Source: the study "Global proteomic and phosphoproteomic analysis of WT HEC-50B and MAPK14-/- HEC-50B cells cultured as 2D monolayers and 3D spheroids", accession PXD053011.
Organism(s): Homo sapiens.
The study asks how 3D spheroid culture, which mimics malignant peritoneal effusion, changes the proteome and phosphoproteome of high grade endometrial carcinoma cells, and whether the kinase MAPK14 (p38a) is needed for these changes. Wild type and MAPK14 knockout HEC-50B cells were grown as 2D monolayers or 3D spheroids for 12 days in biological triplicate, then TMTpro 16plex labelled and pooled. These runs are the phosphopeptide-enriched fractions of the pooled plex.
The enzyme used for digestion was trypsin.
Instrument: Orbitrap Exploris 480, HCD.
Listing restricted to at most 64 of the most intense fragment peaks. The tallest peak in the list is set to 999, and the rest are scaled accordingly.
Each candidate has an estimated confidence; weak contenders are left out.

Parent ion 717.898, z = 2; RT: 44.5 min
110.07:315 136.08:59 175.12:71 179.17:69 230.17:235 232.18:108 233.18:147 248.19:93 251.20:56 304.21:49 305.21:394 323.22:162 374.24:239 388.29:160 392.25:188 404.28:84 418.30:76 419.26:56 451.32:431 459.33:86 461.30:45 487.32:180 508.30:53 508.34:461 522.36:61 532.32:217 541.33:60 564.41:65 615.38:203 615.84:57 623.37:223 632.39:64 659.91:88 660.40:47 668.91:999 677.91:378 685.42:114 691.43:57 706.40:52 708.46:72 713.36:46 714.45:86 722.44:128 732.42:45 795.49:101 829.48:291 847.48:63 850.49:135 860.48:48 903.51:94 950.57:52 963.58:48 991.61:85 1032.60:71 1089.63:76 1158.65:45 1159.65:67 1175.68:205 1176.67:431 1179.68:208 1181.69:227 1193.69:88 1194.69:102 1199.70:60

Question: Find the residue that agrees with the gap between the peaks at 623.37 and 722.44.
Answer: Spacing 99.07 -> valine (V), residue mass 99.07.

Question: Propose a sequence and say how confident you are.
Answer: [+304.2071]-S[+79.9663]IQVDGK[+304.2071]
P(correct): 99%
Close rivals: -

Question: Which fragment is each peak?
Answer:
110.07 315 none
136.08 59 none
175.12 71 none
179.17 69 none
230.17 235 none
232.18 108 none
233.18 147 none
248.19 93 none
251.20 56 none
304.21 49 none
305.21 394 cleaved tag
323.22 162 none
374.24 239 none
388.29 160 none
392.25 188 none
404.28 84 none
418.30 76 none
419.26 56 none
451.32 431 y1
459.33 86 none
461.30 45 none
487.32 180 b2-H3PO4
508.30 53 none
508.34 461 y2
522.36 61 none
532.32 217 none
541.33 60 none
564.41 65 none
615.38 203 b3-H3PO4
615.84 57 none
623.37 223 y3
632.39 64 none
659.91 88 none
660.40 47 none
668.91 999 precursor-H3PO4++
677.91 378 none
685.42 114 none
691.43 57 none
706.40 52 none
708.46 72 none
713.36 46 b3
714.45 86 b4-H3PO4
722.44 128 y4
732.42 45 none
795.49 101 none
829.48 291 b5-H3PO4
847.48 63 none
850.49 135 y5
860.48 48 none
903.51 94 none
950.57 52 none
963.58 48 y6
991.61 85 none
1032.60 71 none
1089.63 76 none
1158.65 45 none
1159.65 67 none
1175.68 205 none
1176.67 431 none
1179.68 208 none
1181.69 227 none
1193.69 88 none
1194.69 102 none
1199.70 60 none